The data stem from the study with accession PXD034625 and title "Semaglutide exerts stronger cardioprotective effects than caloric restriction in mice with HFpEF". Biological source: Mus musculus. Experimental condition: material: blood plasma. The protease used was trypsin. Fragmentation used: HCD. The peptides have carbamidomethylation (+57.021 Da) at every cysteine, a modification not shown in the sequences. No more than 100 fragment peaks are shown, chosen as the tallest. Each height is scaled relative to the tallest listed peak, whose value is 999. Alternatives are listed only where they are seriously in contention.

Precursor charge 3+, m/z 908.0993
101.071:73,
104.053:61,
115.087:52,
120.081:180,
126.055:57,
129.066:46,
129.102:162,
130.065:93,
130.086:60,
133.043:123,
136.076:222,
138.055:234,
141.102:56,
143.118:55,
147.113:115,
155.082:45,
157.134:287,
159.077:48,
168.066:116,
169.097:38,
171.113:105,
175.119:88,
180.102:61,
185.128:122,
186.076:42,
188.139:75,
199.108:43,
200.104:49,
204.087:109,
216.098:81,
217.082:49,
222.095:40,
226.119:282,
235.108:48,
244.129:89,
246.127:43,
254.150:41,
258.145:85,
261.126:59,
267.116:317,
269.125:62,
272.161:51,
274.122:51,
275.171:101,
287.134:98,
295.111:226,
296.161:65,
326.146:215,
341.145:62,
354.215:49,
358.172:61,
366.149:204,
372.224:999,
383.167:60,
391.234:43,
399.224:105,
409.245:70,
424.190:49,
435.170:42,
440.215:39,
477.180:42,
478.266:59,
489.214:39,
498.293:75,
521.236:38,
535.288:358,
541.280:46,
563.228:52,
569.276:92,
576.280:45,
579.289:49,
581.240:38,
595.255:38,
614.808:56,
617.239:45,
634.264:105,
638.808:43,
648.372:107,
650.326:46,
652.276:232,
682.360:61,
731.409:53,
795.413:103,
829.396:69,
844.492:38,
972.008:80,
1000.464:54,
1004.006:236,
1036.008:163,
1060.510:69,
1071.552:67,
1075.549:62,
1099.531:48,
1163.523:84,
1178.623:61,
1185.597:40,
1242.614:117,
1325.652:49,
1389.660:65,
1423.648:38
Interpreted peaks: [(101.07, "imm Q"), (104.05, "imm M"), (129.10, "y1-H2O+"), (130.09, "y1-NH3+"), (133.04, "imm C(cam)"), (136.08, "imm Y"), (141.10, "AP-CO internal"), (147.11, "y1+"), (159.08, "AS internal"), (169.10, "AP internal"), (171.11, "PT-CO internal"), (199.11, "PT internal"), (200.10, "QA internal"), (216.10, "SQ internal"), (226.12, "PQ internal"), (235.11, "YA internal"), (246.13, "LC-CO internal"), (258.15, "y2-NH3+"), (261.13, "LM[Oxidation] internal"), (267.12, "a2+"), (269.13, "ASQ-H2O internal"), (274.12, "LC internal"), (275.17, "y2+"), (287.13, "ASQ internal"), (295.11, "b2+"), (296.16, "PPT internal"), (354.22, "y3-H2O+"), (358.17, "ASQA internal"), (366.15, "b3+"), (372.22, "y3+"), (409.25, "PPTL internal"), (424.19, "YLM[Oxidation] internal"), (435.17, "b4-H2O+"), (535.29, "y4+"), (563.23, "b5-H2O+"), (569.28, "PPTLC internal"), (581.24, "b5+"), (634.26, "b6-H2O+"), (648.37, "y5+"), (652.28, "b6+"), (682.36, "PPTLCL internal"), (731.41, "y6-CH4SO+"), (795.41, "y6+"), (844.49, "y7-CH4SO+"), (1004.01, "y17-CH4SO++"), (1036.01, "y17++"), (1060.51, "b10+"), (1071.55, "y8+"), (1178.62, "y10-CH4SO+"), (1185.60, "y9+"), (1242.61, "y10+"), (1325.65, "y11-CH4SO+"), (1389.66, "y11+")]
Best candidate: MYASQAPPTLCLM[Oxidation]GNYLM[Oxidation]IYPQK
Conf.: 99%
Formula: C121H188N28O35S4 | Error: +3.2 ppm | Precursor neutral mass: 2721.276 Da